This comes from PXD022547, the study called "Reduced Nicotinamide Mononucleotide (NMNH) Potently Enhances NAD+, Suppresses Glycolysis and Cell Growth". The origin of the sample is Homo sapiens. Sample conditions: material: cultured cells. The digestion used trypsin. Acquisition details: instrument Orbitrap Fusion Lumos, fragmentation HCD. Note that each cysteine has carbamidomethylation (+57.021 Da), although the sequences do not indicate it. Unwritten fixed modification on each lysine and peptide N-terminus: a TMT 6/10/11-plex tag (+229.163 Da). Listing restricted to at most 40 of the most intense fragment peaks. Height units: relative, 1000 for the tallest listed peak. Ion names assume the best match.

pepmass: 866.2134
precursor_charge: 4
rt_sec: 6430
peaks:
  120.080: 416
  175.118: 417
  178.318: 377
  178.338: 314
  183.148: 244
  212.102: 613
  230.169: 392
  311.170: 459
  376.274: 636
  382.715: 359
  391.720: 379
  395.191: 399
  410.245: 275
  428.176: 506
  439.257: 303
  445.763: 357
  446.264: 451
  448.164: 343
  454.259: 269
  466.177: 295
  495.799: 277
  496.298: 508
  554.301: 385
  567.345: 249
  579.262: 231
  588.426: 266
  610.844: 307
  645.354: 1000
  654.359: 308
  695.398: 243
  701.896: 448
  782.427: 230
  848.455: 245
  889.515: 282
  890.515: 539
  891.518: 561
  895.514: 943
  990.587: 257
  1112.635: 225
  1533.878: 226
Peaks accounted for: 120.08 = F immonium, 230.17 = intact tag, 311.17 = int(PNV), 382.72 = b(5)-H2O 2+, 391.72 = b(5) 2+, 428.18 = int(PSAGD), 439.26 = b(6)-H2O 2+, 454.26 = b(2), 554.30 = b(8) 2+, 567.35 = b(3), 610.84 = b(9) 2+, 645.35 = b(10)-H2O 2+, 654.36 = b(10) 2+, 695.40 = b(4), 701.90 = b(11)-H2O 2+, 782.43 = b(5), 895.51 = b(6), 1533.88 = b(12)
Top hit: SHIQSLPDLSLLPNVTGGLAPLPSAGDLFSTD, strong, 90%
PTMs: only the fixed ones
Precursor mass error: -1.4 ppm
Cleavages seen: 9 of 31
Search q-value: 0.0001
Protein: Regulation of nuclear pre-mRNA domain-containing protein 1B (RPRD1B, Q9NQG5)
Observed mass: 3460.824 Da